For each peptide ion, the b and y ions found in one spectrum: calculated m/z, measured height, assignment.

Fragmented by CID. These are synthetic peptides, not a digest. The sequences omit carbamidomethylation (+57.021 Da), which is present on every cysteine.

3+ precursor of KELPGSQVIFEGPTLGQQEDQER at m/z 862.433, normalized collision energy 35
258.145 ... 0.7% (b2)
263.155 ... 0.1% (b5 2+)
274.127 ... 0.8% (y4 2+)
304.162 ... 2.8% (y2)
371.229 ... 11.3% (b3)
402.678 ... 0.8% (y6 2+)
420.235 ... 0.7% (b8 2+)
432.220 ... 6.3% (y3)
468.282 ... 2.3% (b4)
495.218 ... 2.9% (y8 2+)
525.303 ... 1.3% (b5)
547.247 ... 15.5% (y4)
550.311 ... 2.9% (b10 2+)
551.760 ... 7.0% (y9 2+)
602.284 ... 1.2% (y10 2+)
612.335 ... 4.9% (b6)
614.832 ... 7.9% (b11 2+)
643.343 ... 4.1% (b12 2+)
650.810 ... 37.8% (y11 2+)
676.290 ... 19.2% (y5)
679.321 ... 44.4% (y12 2+)
740.394 ... 12.6% (b7)
742.393 ... 18.5% (b14 2+)
743.842 ... 15.2% (y13 2+)
798.935 ... 54.2% (b15 2+)
804.348 ... 29.6% (y6)
817.376 ... 22.9% (y14 2+)
827.446 ... 24.5% (b16 2+)
839.462 ... 15.5% (b8)
873.918 ... 4.2% (y15 2+)
891.475 ... 21.4% (b17 2+)
923.453 ... 6.2% (y16 2+)
932.407 ... 16.4% (y7)
952.546 ... 26.8% (b9)
955.505 ... 18.5% (b18 2+)
987.482 ... 6.2% (y17 2+)
989.428 ... 100.0% (y8)
1020.026 ... 21.1% (b19 2+)
1059.509 ... 4.8% (y19 2+)
1077.539 ... 3.9% (b20 2+)
1099.615 ... 18.8% (b10)
1102.512 ... 11.7% (y9)
1108.035 ... 36.6% (y20 2+)
1141.569 ... 21.0% (b21 2+)
1164.577 ... 4.2% (y21 2+)
1203.560 ... 3.7% (y10)
1206.090 ... 15.7% (b22 2+)
1228.657 ... 26.9% (b11)
1285.679 ... 17.1% (b12)
1300.613 ... 10.9% (y11)
1357.634 ... 12.3% (y12)
1382.731 ... 0.2% (b13)
1483.779 ... 2.8% (b14)
1486.677 ... 1.7% (y13)
1596.863 ... 4.8% (b15)
1633.745 ... 1.6% (y14)
1653.885 ... 1.3% (b16)
1781.943 ... 0.5% (b17)

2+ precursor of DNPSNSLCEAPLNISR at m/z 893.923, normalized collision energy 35
262.151 ... 1.6% (y2)
327.130 ... 0.3% (b3)
375.235 ... 2.7% (y3)
414.162 ... 0.9% (b4)
450.251 ... 0.8% (y8 2+)
489.278 ... 4.3% (y4)
528.205 ... 1.6% (b5)
530.266 ... 0.9% (y9 2+)
602.362 ... 2.4% (y5)
615.237 ... 4.7% (b6)
630.324 ... 1.8% (y11 2+)
687.346 ... 2.5% (y12 2+)
699.415 ... 55.3% (y6)
728.321 ... 8.8% (b7)
770.452 ... 32.4% (y7)
779.388 ... 100.0% (y14 2+)
836.410 ... 35.6% (y15 2+)
888.352 ... 0.1% (b8)
899.495 ... 4.6% (y8)
1017.394 ... 5.5% (b9)
1059.525 ... 17.7% (y9)
1088.431 ... 22.6% (b10)
1172.609 ... 7.6% (y10)
1185.484 ... 1.2% (b11)
1259.641 ... 6.9% (y11)
1298.568 ... 2.8% (b12)
1373.684 ... 2.8% (y12)
1412.611 ... 1.2% (b13)
1460.716 ... 1.4% (y13)
1525.695 ... 5.0% (b14)
1557.769 ... 0.4% (y14)
1612.727 ... 2.9% (b15)

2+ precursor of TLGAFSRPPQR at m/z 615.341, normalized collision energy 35
175.119 ... 3.5% (y1)
215.139 ... 6.2% (b2)
272.160 ... 10.3% (b3)
303.178 ... 0.7% (y2)
327.196 ... 2.7% (y5 2+)
343.198 ... 2.8% (b4)
367.203 ... 0.4% (b7 2+)
370.712 ... 1.6% (y6 2+)
400.230 ... 2.4% (y3)
415.730 ... 0.4% (b8 2+)
444.246 ... 4.0% (y7 2+)
464.256 ... 0.3% (b9 2+)
479.764 ... 9.7% (y8 2+)
490.266 ... 3.2% (b5)
497.283 ... 100.0% (y4)
508.275 ... 19.7% (y9 2+)
528.285 ... 1.1% (b10 2+)
564.817 ... 7.4% (y10 2+)
577.298 ... 2.2% (b6)
653.384 ... 2.5% (y5)
733.399 ... 64.6% (b7)
740.416 ... 3.2% (y6)
830.452 ... 1.0% (b8)
887.485 ... 2.2% (y7)
927.505 ... 0.3% (b9)
958.522 ... 1.0% (y8)
1015.543 ... 3.8% (y9)
1055.563 ... 37.1% (b10)

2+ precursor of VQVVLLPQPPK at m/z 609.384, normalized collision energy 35
228.134 ... 35.9% (b2)
244.166 ... 4.1% (y2)
283.668 ... 0.2% (y5 2+)
327.203 ... 37.0% (b3)
340.211 ... 1.8% (y6 2+)
341.218 ... 46.9% (y3)
426.271 ... 19.8% (b4)
446.287 ... 1.7% (y8 2+)
469.277 ... 2.2% (y4)
495.821 ... 6.4% (y9 2+)
539.355 ... 35.7% (b5)
559.850 ... 5.3% (y10 2+)
566.330 ... 100.0% (y5)
652.439 ... 73.0% (b6)
679.414 ... 55.7% (y6)
749.492 ... 2.7% (b7)
792.498 ... 61.3% (y7)
877.551 ... 48.4% (b8)
891.566 ... 64.9% (y8)
974.603 ... 12.8% (b9)
990.635 ... 86.7% (y9)
1071.656 ... 3.0% (b10)
1118.693 ... 0.1% (y10)